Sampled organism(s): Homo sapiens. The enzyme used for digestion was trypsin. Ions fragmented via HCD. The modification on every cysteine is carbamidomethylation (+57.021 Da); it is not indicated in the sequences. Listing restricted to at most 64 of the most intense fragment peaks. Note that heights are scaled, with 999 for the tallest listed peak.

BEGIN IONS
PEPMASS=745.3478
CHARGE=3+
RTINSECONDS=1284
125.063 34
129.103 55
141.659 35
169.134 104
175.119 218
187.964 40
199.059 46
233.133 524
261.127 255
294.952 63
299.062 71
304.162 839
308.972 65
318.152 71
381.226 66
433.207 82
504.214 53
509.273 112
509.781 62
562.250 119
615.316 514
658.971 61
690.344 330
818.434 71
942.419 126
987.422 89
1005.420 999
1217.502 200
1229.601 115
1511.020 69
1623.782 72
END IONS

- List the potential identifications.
  M(ox)LGGEEEKDPDAQKKEEER (confidence 0.99)

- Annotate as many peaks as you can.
  y1	175.119
a2	233.133
b2	261.127
y2	304.162
b3	318.152
y3	433.207
b5	504.214
y8++	509.273
y4	562.250
y10++	615.316
y5	690.344
y6	818.434
b9-H2O	987.422
b9	1005.420
b11	1217.502
y10	1229.601

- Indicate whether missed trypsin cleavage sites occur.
  No cut occurred after K8, K14 and K15, so the count is 3.

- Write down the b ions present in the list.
  b2, b3, b5, b9 and b11.

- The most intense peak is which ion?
  That peak, m/z 1005.420, is b9: the first 9 residues (MLGGEEEKD), charge 1+.